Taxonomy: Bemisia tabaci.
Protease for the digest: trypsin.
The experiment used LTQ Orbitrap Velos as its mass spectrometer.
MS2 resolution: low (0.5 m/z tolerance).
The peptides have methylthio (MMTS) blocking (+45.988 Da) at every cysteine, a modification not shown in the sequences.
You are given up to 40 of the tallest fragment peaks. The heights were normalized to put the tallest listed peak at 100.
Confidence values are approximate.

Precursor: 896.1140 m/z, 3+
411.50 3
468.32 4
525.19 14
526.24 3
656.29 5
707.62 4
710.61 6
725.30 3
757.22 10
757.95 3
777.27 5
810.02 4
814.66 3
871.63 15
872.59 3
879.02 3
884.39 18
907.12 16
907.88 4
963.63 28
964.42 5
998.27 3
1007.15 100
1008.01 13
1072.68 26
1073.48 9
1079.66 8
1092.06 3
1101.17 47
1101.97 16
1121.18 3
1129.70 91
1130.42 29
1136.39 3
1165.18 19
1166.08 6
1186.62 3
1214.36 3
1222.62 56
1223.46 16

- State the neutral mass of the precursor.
  A neutral mass of 2685.320 Da follows from (m/z − 1.00728) × 3.

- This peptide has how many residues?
  Length: 25 residues.

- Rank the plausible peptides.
  EIDAGGMSLANTIVTDSPFKIEYSK (confidence 0.99)

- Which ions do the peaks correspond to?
  b5-H2O 468.32, b6-H2O 525.19, b7-H2O 656.29, y12^2 707.62, y22^3 777.27, y14^2 814.66, y15^2 871.63, y16^2 907.12, y17^2 963.63, y18^2 1007.15, y20-H2O^2 1092.06, y20^2 1101.17, y21^2 1129.70, y22^2 1165.18, y23^2 1222.62

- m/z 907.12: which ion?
  m/z 907.12 corresponds to y16^2, i.e. the last 16 residues (ANTIVTDSPFKIEYSK), charge 2+.

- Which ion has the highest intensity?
  The signal at m/z 1007.15 corresponds to y18^2, namely the last 18 residues (SLANTIVTDSPFKIEYSK), charge 2+.

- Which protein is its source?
  Inorganic pyrophosphatase (BEMITA_LOCUS9776, A0A9P0CAM6), residues 189 to 213.